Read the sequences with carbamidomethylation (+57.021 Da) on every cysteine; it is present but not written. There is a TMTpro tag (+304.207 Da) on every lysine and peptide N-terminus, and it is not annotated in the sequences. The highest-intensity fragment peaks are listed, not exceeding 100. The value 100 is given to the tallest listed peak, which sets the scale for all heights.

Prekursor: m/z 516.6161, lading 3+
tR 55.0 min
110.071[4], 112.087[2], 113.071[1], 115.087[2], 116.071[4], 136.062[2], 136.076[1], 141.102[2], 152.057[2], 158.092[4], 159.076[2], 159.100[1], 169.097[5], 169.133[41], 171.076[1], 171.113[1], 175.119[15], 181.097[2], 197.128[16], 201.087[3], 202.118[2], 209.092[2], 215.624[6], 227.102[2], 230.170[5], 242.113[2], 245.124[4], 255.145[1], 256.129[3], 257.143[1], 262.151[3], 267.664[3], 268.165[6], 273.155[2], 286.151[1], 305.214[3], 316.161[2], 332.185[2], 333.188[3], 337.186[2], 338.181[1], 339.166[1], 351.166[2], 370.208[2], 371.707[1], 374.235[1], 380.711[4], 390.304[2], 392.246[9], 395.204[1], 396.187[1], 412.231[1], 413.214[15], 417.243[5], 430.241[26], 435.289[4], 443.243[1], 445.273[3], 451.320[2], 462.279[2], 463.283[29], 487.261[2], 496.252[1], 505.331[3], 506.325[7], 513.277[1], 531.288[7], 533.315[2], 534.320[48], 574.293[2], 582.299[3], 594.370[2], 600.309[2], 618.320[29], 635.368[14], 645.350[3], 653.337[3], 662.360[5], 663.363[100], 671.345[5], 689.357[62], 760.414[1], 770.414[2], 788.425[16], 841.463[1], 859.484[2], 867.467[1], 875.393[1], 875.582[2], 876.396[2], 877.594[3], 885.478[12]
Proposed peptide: SAAEPVASTPASR [high]
Modifications: only the fixed ones
Intensity explained: 84%
Protein's organism: Homo sapiens
Neutral mass: 1546.826 Da
Order taken from the database: none
Assignments:
- 175.119: y_1
- 262.151: y_2
- 333.188: y_3
- 430.241: y_4
- 215.624: y_4++
- 531.288: y_5
- 618.320: y_6
- 689.357: y_7
- 788.425: y_8
- 885.478: y_9
- 443.243: y_9++
- 392.246: b_1
- 463.283: b_2
- 534.320: b_3
- 663.363: b_4
- 760.414: b_5
- 859.484: b_6
- 158.092: y_1-NH3
- 245.124: y_2-NH3
- 316.161: y_3-NH3
- 412.231: y_4-H2O
- 413.214: y_4-NH3
- 513.277: y_5-H2O
- 257.143: y_5-H2O++
- 600.309: y_6-H2O
- 671.345: y_7-H2O
- 770.414: y_8-H2O
- 867.467: y_9-H2O
- 445.273: b_2-H2O
- 645.350: b_4-H2O
- 435.289: a_2
- 506.325: a_3
- 635.368: a_4
- 141.102: int. PA-CO
- 159.076: int. AS
- 169.097: int. PA
- 169.133: int. PV-CO
- 171.113: int. VA
- 197.128: int. PV
- 201.087: int. AE
- 209.092: int. EP-H2O
- 227.102: int. EP
- 256.129: int. PAS
- 268.165: int. PVA
- 112.087: imm. R-NH3
- 305.214: whole tag

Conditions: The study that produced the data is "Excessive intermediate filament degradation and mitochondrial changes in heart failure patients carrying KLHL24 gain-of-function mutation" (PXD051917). The sample material stems from Homo sapiens. The protease here was trypsin. Note that the data were acquired on Orbitrap Exploris 480 with HCD fragmentation.